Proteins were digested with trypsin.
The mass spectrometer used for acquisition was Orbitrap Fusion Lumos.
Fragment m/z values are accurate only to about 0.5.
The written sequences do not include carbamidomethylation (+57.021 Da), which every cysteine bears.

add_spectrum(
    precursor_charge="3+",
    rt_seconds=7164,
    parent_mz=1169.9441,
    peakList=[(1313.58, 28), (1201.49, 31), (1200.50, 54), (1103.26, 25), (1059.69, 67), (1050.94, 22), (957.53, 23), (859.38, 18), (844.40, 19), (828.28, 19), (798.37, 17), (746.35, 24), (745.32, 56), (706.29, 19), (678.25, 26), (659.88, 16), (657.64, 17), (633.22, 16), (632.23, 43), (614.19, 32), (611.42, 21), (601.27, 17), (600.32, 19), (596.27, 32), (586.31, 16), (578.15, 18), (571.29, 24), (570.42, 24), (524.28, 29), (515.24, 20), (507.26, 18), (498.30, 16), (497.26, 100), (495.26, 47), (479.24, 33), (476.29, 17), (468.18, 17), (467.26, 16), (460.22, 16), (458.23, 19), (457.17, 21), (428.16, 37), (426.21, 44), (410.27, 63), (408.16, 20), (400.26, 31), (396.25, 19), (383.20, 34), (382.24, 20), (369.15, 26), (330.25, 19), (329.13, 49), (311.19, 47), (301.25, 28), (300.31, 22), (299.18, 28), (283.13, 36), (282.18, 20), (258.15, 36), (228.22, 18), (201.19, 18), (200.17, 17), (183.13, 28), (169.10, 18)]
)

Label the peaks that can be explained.
mz,ion
497.26,b6-H2O
1059.69,y20 2+
745.32,y6
1200.50,y11
329.13,b4
495.26,y4
311.19,b4-H2O
632.23,y5
428.16,b5
258.15,b3
479.24,y8 2+
614.19,b7
1201.49,y11 M+1
1313.58,y12
1103.26,y21 2+ or y32 3+
746.35,y6 M+1
957.53,y8 or b19 2+
515.24,b6
408.16,y3
844.40,y7
828.28,b9
201.19,b2
498.30,b6-H2O M+1
633.22,y5 M+1
586.31,a7

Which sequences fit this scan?
EAGAVSVVDNTFLSPALQNPLALGADLVLHSCTK
Assignment confidence: firm, 99%

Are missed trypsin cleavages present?
The peptide contains none.

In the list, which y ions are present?
y3, y4, y5, y6, y7, y8, y11, y12 and y20.